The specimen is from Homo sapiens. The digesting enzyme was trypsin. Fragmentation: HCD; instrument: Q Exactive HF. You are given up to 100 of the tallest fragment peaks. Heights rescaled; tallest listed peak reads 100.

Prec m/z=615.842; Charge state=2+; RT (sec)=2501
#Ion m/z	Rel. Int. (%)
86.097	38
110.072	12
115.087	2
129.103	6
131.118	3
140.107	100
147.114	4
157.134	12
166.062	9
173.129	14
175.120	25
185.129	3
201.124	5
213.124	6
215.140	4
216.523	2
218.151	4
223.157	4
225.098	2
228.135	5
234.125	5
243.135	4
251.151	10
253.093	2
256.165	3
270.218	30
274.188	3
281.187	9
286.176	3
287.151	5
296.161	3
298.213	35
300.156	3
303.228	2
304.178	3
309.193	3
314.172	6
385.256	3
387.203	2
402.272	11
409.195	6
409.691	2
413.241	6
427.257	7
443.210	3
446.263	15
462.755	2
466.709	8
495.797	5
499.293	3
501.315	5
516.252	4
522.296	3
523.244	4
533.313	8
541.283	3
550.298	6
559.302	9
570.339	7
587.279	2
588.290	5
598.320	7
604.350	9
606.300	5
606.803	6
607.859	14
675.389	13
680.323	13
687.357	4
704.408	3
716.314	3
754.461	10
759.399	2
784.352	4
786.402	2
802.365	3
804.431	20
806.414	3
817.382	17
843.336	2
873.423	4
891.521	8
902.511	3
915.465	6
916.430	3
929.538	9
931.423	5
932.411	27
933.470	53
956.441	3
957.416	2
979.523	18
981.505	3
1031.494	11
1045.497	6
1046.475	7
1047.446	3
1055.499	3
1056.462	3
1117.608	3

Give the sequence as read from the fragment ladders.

The precursor's neutral mass is 1229.669 Da, given m/z 615.842 and charge 2+.

y-ion series, C-terminus onward, starting at 19.018 (water plus a proton):
y1 147.114: +128.096 = K
y2 218.151: +71.037 = A
y(n) 402.272: +184.121 = a gap that fits A + L/I (order open)
y(n) 533.313: +131.041 = M
y(n) 604.350: +71.037 = A
y(n) 675.389: +71.039 = A
y(n) 804.431: +129.042 = E
y(n) 933.470: +129.039 = E
From the last y ion to the whole peptide (MH+): 297.21 = a gap of unknown composition

b ladder as read from the N-terminus, with a proton (1.007) as the base:
b(n) 298.213: +297.206 = a gap of unknown composition
b(n) 427.257: +129.044 = E

These singly charged ions give only part of the sequence: {297.206}EEAAM{184.121}AK.

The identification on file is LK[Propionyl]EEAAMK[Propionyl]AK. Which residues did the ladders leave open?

The gap of 297.206 is LK[Propionyl], calculated 297.205.
The gap of 184.121 is K[Propionyl], calculated 184.121.
Whole peptide: calculated 1229.669 Da, measured 1229.669.

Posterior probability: 90%
Labelled peaks: 86.097 imm. L/I | 129.103 y1-H2O | 147.114 y1 | 201.124 y2-NH3 | 218.151 y2 | 270.218 a2 | 281.187 b2-NH3 | 298.213 b2 | 314.172 b5^2+ | 402.272 y3 | 427.257 b3 | 533.313 y4 | 550.298 y9-H2O^2+ | 559.302 y9^2+ | 604.350 y5 | 675.389 y6 | 804.431 y7 | 915.465 y8-H2O | 933.470 y8